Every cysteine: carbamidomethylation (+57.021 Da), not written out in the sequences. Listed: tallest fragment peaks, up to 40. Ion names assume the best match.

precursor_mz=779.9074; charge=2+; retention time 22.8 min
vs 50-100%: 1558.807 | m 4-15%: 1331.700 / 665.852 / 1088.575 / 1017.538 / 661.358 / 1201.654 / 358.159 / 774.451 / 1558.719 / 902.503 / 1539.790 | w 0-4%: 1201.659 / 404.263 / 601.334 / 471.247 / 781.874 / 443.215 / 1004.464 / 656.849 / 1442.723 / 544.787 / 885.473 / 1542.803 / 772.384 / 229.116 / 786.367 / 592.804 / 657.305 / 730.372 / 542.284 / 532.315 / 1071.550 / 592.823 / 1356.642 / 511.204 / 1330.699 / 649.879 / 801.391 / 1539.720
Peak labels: 229.116 is b2; 358.159 is b3; 404.263 is y3; 443.215 is internal EELA; 471.247 is b4; 532.315 is y4; 542.284 is b5; 544.787 is y9 2+; 592.823 is y10-NH3 2+; 601.334 is y10 2+; 656.849 is y11-H2O 2+; 657.305 is b6; 661.358 is y5; 665.852 is y11 2+; 730.372 is y12 2+; 774.451 is y6; 885.473 is y7-NH3; 902.503 is y7; 1017.538 is y8; 1071.550 is y9-NH3; 1088.575 is y9; 1201.654 is y10; 1330.699 is y11; 1442.723 is y12-NH3; 1558.807 is precursor
Best match: VEELADQLEQTKR
Conf.: 99%
Could also be: none in contention
Precursor mass error: +0.3 ppm
Bond coverage: 10 of 12
Protein match: Myosin-9 (Myh9, Q8VDD5)
Position in protein: 1198-1210
Species: Mus musculus
Neutral mass: 1557.800 Da
Cleavage: one end was not made by the enzyme
Stretches of unproven order: T11-R13

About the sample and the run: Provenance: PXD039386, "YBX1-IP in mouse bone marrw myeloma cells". Sample source (organism): Mus musculus. Cell lysis, YBX1 immunoprecipitation, SDS-PAGE, in-gel reduction (DTT), alkylation (iodoacetamide) and trypsin digestion, peptide extraction with acetonitrile/formic acid; LC-MS/MS on Q Exactive HF. Experimental condition: material: bone marrow myeloma cells; treatment: immunoprecipitation with anti-YBX1 antibody; extract: YBX1 immunoprecipitate, in-gel trypsin digest. The proteins had been digested by trypsin. The instrument in this experiment was Q Exactive HF; ions were fragmented by CID.